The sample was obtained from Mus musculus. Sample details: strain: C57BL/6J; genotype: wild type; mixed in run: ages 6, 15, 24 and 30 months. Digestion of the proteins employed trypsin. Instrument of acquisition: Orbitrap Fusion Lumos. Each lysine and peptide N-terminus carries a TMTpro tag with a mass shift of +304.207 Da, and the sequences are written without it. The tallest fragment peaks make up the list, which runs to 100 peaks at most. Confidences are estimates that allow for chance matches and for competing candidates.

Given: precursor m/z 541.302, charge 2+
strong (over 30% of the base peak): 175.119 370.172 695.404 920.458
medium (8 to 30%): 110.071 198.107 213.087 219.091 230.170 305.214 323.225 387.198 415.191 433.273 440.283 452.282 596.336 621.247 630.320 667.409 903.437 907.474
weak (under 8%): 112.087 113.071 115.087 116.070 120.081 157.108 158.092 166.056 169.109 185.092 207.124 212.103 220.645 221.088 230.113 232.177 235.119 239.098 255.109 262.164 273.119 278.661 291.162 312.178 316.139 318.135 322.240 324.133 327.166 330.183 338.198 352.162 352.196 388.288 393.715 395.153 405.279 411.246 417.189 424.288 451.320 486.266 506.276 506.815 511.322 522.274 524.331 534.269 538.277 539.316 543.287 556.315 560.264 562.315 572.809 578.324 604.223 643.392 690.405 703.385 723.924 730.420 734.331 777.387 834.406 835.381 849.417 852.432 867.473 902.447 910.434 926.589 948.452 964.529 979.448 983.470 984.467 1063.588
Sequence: FSGVPDR - 98%
Modified residues: only the fixed ones
Theoretical neutral mass: 1080.5888 Da
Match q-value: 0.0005
Peak labels:
immonium R-NH3: 112.087
immonium F: 120.081
y1-H2O: 157.108
y1-NH3: 158.092
y1: 175.119
int PD-CO: 185.092
int PD: 213.087
y2-NH3: 273.119
intact tag: 305.214
y3-NH3: 370.172
y3: 387.198
a1: 424.288
b1: 452.282
y4: 486.266
a2: 511.322
b2: 539.316
y5: 543.287
b3-H2O: 578.324
b3: 596.336
y6: 630.320
a4: 667.409
b4: 695.404